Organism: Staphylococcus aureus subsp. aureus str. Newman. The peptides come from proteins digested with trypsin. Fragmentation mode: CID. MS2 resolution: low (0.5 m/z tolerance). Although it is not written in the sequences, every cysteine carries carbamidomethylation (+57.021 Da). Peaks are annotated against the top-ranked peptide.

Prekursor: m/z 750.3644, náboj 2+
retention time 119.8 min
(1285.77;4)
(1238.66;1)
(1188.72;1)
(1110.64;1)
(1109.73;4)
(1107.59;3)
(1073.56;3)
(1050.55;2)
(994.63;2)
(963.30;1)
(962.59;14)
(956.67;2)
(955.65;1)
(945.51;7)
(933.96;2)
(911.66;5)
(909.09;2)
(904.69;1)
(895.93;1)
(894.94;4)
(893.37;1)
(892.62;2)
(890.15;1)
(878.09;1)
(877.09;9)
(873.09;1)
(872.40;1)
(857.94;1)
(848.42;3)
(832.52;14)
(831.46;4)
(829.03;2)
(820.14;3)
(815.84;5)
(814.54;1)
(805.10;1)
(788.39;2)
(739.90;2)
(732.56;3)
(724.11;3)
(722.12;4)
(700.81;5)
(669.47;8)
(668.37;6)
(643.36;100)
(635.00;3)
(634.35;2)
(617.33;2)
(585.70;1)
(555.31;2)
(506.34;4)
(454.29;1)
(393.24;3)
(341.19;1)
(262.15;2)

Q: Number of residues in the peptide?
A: The peptide has 12 residues.

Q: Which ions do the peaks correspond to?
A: 262.15 (y2), 393.24 (y3), 506.34 (y4), 555.31 (b5), 634.35 (y10-H2O++), 643.36 (y10++), 668.37 (b6), 669.47 (y5), 700.81 (y11++), 831.46 (b7), 832.52 (y6), 945.51 (y7), 994.63 (b8), 1073.56 (y8), 1107.59 (b9), 1238.66 (b10), 1285.77 (y10)

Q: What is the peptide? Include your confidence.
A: VDPDQLYYLMSR
Confidence: confident, 99%
Other contenders: none